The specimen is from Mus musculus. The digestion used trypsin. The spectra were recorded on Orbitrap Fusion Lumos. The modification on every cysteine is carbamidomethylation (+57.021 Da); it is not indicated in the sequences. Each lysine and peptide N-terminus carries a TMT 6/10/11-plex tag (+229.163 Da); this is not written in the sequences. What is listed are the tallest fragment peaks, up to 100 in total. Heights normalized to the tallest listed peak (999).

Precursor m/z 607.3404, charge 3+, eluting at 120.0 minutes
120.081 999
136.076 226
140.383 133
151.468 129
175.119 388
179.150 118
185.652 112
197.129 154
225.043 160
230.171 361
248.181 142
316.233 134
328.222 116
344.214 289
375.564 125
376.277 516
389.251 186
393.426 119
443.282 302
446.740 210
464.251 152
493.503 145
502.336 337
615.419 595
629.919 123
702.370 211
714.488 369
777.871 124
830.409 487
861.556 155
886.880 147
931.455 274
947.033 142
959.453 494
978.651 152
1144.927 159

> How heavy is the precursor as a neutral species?
The neutral mass is 1818.999 Da, from (m/z − 1.00728) × 3.

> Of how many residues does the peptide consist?
The peptide is 13 residues long.

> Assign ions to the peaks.
Imm-F 120.081; y(1) 175.119; whole tag 230.171; internal LLT 328.222; b(1) 344.214; y(3) 389.251; b(2) 443.282; y(4) 502.336; y(5) 615.419; y(6) 714.488; b(5) 830.409; y(7) 861.556; a(6) 931.455; b(6) 959.453

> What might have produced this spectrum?
NVEEEEFVLLTLR (99%)

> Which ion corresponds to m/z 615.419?
The ion at m/z 615.419 is y(5), corresponding to the last 5 residues (LLTLR), charge 1+.